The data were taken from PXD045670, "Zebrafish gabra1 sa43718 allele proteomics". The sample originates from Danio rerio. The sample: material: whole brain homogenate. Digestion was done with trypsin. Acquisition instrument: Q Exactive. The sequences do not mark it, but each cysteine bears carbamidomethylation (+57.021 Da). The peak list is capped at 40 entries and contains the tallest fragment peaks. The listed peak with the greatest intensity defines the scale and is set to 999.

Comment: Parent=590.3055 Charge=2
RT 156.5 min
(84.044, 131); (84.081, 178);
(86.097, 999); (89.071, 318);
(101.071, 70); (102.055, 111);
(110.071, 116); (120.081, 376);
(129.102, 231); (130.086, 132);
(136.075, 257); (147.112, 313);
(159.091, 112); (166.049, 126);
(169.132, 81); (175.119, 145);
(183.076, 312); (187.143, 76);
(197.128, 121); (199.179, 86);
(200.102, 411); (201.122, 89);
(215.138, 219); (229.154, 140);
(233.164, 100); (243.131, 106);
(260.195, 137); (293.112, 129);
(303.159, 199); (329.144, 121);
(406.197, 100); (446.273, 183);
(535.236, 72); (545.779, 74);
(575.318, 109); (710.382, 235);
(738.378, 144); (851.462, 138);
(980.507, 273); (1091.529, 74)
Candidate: AQELYEWIK
Chance of being right: 0.99
PTMs: none; Monoisotopic mass: 1178.5972 Da; Precursor error: -0.6 ppm; Bond coverage: 7 of 8; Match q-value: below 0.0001; Source protein: Troponin T type 3a (Skeletal, fast) isoform X1 (tnnt3a, A0AC58IVY9); Organism: Danio rerio; Stretches of unproven order: A1-Q2
Assigned peaks:
(84.044, 131) E-H2O immonium; (84.081, 178) K-NH3 immonium;
(86.097, 999) L/I immonium; (89.071, 318) unknown;
(101.071, 70) Q immonium; (102.055, 111) E immonium;
(110.071, 116) unknown; (120.081, 376) unknown;
(129.102, 231) y1-H2O; (130.086, 132) y1-NH3;
(136.075, 257) Y immonium; (147.112, 313) y1;
(159.091, 112) W immonium; (166.049, 126) unknown;
(169.132, 81) unknown; (175.119, 145) unknown;
(183.076, 312) b2-NH3; (187.143, 76) unknown;
(197.128, 121) unknown; (199.179, 86) unknown;
(200.102, 411) b2; (201.122, 89) unknown;
(215.138, 219) EL-CO internal; (229.154, 140) unknown;
(233.164, 100) unknown; (243.131, 106) EL internal;
(260.195, 137) y2; (293.112, 129) YE internal;
(303.159, 199) unknown; (329.144, 121) b3;
(406.197, 100) ELY internal; (446.273, 183) y3;
(535.236, 72) ELYE internal; (545.779, 74) y8-H2O 2+;
(575.318, 109) y4; (710.382, 235) unknown;
(738.378, 144) y5; (851.462, 138) y6;
(980.507, 273) y7; (1091.529, 74) y8-NH3